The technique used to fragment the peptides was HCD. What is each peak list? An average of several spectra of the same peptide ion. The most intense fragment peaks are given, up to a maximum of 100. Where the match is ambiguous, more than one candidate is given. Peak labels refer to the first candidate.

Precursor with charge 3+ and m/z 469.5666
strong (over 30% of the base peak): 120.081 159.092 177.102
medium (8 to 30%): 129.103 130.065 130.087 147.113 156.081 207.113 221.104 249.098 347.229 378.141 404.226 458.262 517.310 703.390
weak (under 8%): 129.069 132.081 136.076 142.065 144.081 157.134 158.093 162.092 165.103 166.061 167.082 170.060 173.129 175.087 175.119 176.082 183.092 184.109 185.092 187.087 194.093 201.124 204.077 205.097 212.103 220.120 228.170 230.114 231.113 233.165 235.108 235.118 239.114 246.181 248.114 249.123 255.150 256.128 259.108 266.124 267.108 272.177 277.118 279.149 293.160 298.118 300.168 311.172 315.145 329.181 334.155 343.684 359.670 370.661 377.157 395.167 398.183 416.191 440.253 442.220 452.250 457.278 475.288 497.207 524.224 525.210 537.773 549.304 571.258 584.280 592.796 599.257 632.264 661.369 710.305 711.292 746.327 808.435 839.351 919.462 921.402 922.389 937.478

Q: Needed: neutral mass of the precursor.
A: 1405.678 Da, found by subtracting 1.00728 from the m/z and multiplying the difference by 3.

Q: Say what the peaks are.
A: 120.08 (imm F), 129.10 (y(1)-H2O+), 130.09 (y(1)-NH3+), 147.11 (y(1)+), 159.09 (imm W), 173.13 (int(TV-CO)), 177.10 (a(2)+), 187.09 (b(2)-H2O+), 201.12 (int(TV)), 205.10 (b(2)+), 212.10 (int(QT-H2O)), 228.17 (y(2)-H2O+), 230.11 (int(QT)), 239.11 (int(HE-CO)), 246.18 (y(2)+), 249.10 (int(HE-H2O)), 249.12 (int(EF-CO)), 259.11 (int(EF-H2O)), 266.12 (int(QH)), 267.11 (int(HE)), 277.12 (int(EF)), 311.17 (int(QTV-H2O)), 315.15 (b(3)-H2O+), 329.18 (int(QTV)), 334.16 (int(FW)), 347.23 (y(3)+), 377.16 (int(QHE-H2O)), 395.17 (int(QHE)), 398.18 (int(WQT-H2O)), 416.19 (int(WQT)), 457.28 (y(4)-H2O+), 458.26 (y(4)-NH3+), 475.29 (y(4)+), 537.77 (y(8)++), 571.26 (a(5)+), 592.80 (y(9)-H2O++), 599.26 (b(5)+), 661.37 (y(5)+), 746.33 (b(6)+), 808.44 (y(6)+), 919.46 (y(7)-H2O+), 937.48 (y(7)+)

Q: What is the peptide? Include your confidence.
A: GFQHEFWQTVK
Confidence in the match: 99%